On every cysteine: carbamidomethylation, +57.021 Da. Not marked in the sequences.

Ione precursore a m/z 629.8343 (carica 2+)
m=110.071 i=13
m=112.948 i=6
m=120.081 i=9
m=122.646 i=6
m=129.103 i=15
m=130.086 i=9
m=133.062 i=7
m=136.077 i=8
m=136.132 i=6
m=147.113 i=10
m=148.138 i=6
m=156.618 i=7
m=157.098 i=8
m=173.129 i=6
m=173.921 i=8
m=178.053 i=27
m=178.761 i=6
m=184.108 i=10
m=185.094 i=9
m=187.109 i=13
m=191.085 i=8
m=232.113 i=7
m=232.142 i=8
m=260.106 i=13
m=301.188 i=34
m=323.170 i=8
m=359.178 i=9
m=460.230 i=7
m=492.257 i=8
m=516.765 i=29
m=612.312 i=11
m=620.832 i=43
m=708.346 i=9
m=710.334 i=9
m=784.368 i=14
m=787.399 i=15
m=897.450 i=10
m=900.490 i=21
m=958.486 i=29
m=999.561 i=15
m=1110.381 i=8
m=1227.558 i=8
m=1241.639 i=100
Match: QMVIDVLHPGK plus a sodium ion in place of a proton (+21.982 Da), site not determined (probable, 90%)
Source protein: Small ribosomal subunit protein eS24 (RPS24, P62847) | Protein positions: 22-32 | Taxon: Homo sapiens
Fragment ions:
110.071 H immonium
129.103 y1-H2O
130.086 y1-NH3
147.113 y1
187.109 y2-NH3
232.113 a2
260.106 b2
301.188 y3
359.178 b3
620.832 precursor-H2O^2+
708.346 b6
787.399 y7
900.490 y8
958.486 b8
999.561 y9

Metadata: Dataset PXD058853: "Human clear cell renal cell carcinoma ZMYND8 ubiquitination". Derived from Homo sapiens. Sample details: strain: HEK293T; material: cell lysate immunoprecipitate; genotype: overexpression of tagged ZMYND8, ubiquitin and SPOP. Peptides were generated by digestion with trypsin. Data acquired on LTQ Orbitrap Elite. These are deconvoluted peaks, so an ion of higher charge, the precursor included, can appear at its 1+ m/z.